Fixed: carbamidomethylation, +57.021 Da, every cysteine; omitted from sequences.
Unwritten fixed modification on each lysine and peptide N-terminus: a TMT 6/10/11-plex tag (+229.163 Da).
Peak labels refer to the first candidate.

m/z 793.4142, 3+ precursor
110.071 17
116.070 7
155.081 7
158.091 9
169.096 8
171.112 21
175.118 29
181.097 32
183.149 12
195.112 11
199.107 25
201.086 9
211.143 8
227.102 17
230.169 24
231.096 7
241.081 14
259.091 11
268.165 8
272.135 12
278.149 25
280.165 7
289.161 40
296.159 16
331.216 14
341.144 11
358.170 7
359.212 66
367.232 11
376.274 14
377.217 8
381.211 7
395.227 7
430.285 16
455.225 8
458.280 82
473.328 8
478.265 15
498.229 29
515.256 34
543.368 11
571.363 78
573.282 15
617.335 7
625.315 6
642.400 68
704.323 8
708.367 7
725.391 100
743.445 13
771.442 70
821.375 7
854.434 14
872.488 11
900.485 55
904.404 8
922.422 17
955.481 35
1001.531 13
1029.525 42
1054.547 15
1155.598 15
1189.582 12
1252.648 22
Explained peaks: 175.118 [y1 +R]; 289.161 [y2 +N]; 515.256 [y4 +PE]; 725.391 [y6 +PL]; 854.434 [y7 +E]; 955.481 [y8 +T]; 1054.547 [y9 +V]; 1155.598 [y10 +T]; 1252.648 [y11 +P]; 359.212 [b1 +E]; 458.280 [b2 +V]; 571.363 [b3 +I]; 642.400 [b4 +A]; 771.442 [b5 +E]; 900.485 [b6 +E]; 1029.525 [b7 +E]; 158.091 [y1-NH3]; 272.135 [y2-NH3]; 498.229 [y4-NH3]; 708.367 [y6-NH3]; 331.216 [a1]; 430.285 [a2]; 543.368 [a3]; 743.445 [a5]; 872.488 [a6]; 1001.531 [a7]; 171.112 [internal PT-CO]; 181.097 [internal PT-H2O]; 183.149 [internal PL-CO]; 195.112 [internal PP]; 199.107 [internal PT]; 201.086 [internal AE]; 211.143 [internal PL]; 227.102 [internal EP]; 231.096 [internal TE]; 241.081 [internal EE-H2O]; 259.091 [internal EE]; 278.149 [internal PPT-H2O]; 296.159 [internal PPT]; 341.144 [internal PEN]; 395.227 [internal PPTV]; 625.315 [internal PPTVTE]; 230.169 [whole tag]
ID: EVIAEEEPPTVTEPLPENR
Match confidence: very high
Mods: only the fixed ones
Calculated monoisotopic mass: 2377.2216 Da
Error: -0.3 ppm
Matched intensity: 85%
Bond coverage: 16 of 18
From protein: A-kinase anchor protein 12 (AKAP12, Q02952)
Location: 940-958
Stretches of unproven order: P14-L15, P16-E17

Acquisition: Biological source: Homo sapiens. Experimental condition: strain: KKU-213; material: biliary tract cancer cells; extract: whole proteome. The digesting enzyme was trypsin. Measurements were performed with Q Exactive as the instrument.